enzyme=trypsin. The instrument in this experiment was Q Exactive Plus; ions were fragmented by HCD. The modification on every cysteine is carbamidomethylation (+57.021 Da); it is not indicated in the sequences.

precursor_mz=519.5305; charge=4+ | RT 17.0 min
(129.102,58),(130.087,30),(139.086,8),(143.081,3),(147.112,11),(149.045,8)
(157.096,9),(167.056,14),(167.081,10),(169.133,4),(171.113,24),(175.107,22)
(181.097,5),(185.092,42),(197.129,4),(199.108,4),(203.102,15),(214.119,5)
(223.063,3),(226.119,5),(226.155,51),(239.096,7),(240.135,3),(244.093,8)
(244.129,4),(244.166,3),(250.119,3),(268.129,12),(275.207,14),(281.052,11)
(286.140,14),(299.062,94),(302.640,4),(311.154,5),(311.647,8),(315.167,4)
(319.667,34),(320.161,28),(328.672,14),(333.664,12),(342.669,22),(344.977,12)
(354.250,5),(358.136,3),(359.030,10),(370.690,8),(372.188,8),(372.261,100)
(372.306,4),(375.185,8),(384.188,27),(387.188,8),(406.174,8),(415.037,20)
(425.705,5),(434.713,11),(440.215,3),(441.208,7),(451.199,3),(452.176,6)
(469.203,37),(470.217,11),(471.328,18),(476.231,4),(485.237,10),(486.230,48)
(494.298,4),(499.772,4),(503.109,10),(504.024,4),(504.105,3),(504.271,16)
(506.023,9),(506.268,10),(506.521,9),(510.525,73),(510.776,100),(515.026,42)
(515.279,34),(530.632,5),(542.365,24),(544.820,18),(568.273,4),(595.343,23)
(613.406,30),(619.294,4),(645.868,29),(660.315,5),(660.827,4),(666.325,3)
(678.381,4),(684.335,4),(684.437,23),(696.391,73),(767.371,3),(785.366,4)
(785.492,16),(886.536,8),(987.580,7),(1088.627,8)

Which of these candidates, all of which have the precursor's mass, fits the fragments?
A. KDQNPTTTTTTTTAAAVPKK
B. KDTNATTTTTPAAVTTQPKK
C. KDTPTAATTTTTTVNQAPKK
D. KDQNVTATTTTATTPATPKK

A - KDQNPTTTTTTTTAAAVPKK. Number of matched b and y ions: 23 for A, 4 for B, 4 for C and 7 for D.

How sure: 99%
Fragment assignments:
129.102: y1-H2O
130.087: y1-NH3
143.081: int. AA
147.112: y1
169.133: int. VP-CO
171.113: int. AV
175.107: int. TT-CO
181.097: int. PT-H2O
185.092: int. TT-H2O
197.129: int. VP
199.108: int. PT
203.102: int. TT
214.119: int. AAA
226.119: b2-H2O
226.155: int. PK
244.093: int. DQ
244.129: b2
275.207: y2
315.167: int. TAAA
333.664: b6-H2O²⁺
342.669: b6²⁺
354.250: y3-H2O
358.136: int. DQN
372.188: b3
372.261: y3
375.185: int. TTTA
384.188: b7-H2O²⁺
434.713: b8-H2O²⁺
441.208: int. QNPT
469.203: b4-NH3
471.328: y4
485.237: b9-H2O²⁺
486.230: b4
494.298: y10²⁺
515.026: parent-H2O⁴⁺
515.279: parent-NH3⁴⁺
530.632: y16³⁺
542.365: y5
544.820: y11²⁺
595.343: y12²⁺
613.406: y6
645.868: y13²⁺
666.325: b6-H2O
684.335: b6
684.437: y7
696.391: y14²⁺
767.371: b15²⁺
785.492: y8
886.536: y9
987.580: y10
1088.627: y11